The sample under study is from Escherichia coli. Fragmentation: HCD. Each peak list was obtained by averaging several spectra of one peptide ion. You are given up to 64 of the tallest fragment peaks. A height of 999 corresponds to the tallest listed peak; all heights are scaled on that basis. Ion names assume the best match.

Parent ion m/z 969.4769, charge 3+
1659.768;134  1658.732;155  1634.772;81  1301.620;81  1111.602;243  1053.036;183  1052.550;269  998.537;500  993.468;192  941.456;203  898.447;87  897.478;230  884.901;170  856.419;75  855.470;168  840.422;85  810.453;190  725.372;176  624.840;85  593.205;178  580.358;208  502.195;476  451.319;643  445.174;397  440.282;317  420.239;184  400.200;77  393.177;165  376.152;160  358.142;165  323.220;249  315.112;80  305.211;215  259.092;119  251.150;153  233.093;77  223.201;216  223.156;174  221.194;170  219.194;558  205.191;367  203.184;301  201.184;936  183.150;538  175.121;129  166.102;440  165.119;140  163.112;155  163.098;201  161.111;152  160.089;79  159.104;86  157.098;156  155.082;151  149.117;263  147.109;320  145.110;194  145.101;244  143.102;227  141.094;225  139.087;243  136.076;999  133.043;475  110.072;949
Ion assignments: y1 +K[iTRAQ8plex] (451.319); y2 +E (580.358); y4 +TE (810.453); y5 +S (897.478); y6 +T (998.537); y7 +I (1111.602); y8++ +H (624.840); b12 (1658.732); internal C[Carbamidomethyl]GP (315.112); Imm-H (110.072); Imm-C(cam) (133.043); Imm-Y (136.076); cleaved tag (305.211)
Peptide: [iTRAQ8plex]-Q[Gln->pyro-Glu]TYC[Carbamidomethyl]GPIGAEYMHITSTEEK[iTRAQ8plex], probability 90%
Calculated monoisotopic mass: 2905.4088 Da
Bond coverage: 7 of 19
Source protein: 2-oxoglutarate dehydrogenase E1 component (sucA, P0AFG3)
Residues: 162-181
Stretches of unproven order: Q1-M12, T17-E18